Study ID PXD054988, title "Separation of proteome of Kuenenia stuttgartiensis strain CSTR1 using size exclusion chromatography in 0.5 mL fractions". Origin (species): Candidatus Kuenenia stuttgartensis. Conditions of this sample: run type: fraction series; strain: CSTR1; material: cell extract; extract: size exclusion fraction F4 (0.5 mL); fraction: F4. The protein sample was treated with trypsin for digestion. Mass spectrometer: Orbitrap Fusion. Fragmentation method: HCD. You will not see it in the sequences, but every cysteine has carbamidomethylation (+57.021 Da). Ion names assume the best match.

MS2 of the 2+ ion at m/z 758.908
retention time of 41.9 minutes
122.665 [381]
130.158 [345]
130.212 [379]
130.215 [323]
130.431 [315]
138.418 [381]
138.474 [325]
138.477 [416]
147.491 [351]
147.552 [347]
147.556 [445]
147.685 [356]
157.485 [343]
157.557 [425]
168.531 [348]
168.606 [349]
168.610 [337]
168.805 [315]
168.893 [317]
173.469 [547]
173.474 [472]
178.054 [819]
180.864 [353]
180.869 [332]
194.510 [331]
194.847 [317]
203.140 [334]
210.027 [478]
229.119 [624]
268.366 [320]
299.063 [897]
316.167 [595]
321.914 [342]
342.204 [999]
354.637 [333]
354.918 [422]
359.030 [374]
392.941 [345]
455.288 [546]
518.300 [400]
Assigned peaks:
203.140,y2
518.300,y5
229.119,b2
342.204,b3
455.288,b4
Rank 1: DILLVADCVPFALA 75%
Neutral mass: 1515.801 Da